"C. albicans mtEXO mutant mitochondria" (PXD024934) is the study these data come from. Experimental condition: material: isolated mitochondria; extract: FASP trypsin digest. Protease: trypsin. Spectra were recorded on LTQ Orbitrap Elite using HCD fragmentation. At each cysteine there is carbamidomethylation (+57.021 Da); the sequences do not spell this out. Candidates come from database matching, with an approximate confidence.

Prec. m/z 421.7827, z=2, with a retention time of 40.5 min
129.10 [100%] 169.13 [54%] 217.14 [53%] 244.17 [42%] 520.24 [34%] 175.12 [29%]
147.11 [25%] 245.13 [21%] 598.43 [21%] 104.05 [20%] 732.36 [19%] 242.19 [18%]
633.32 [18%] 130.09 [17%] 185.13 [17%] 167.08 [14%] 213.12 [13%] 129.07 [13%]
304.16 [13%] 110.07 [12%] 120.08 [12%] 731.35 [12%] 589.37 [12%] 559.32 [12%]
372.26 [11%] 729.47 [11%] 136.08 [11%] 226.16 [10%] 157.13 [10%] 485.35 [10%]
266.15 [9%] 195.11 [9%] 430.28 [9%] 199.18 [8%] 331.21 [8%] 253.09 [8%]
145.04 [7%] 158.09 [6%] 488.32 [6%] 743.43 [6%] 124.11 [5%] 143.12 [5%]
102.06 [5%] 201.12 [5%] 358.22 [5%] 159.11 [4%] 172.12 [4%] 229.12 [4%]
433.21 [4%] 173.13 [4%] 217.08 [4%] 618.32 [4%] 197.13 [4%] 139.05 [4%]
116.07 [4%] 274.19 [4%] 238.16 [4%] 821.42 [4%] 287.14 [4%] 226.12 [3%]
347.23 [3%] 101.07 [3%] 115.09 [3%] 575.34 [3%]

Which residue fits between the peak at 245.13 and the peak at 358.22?
A residue mass of 113.08, that of leucine or isoleucine (L/I), matches the observed gap of 113.09.

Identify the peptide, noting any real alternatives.
IMILKPK, near certain

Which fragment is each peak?
104.05	immonium M
129.10	y1-H2O
130.09	y1-NH3
147.11	y1
217.14	a2
226.16	y2-H2O
244.17	y2
245.13	b2
358.22	b3
372.26	y3
485.35	y4
598.43	y5
729.47	y6

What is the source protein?
Mitochondrial 37S ribosomal protein MRPS12 (CAALFM_C106070WA, Q5AA46), residues 93 to 99.

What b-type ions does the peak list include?
b2 and b3.

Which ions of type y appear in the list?
y1, y2, y3, y4, y5 and y6.

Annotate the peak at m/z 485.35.
The peak at m/z 485.35 is the ion y4, which here means the last 4 residues (LKPK), charge 1+.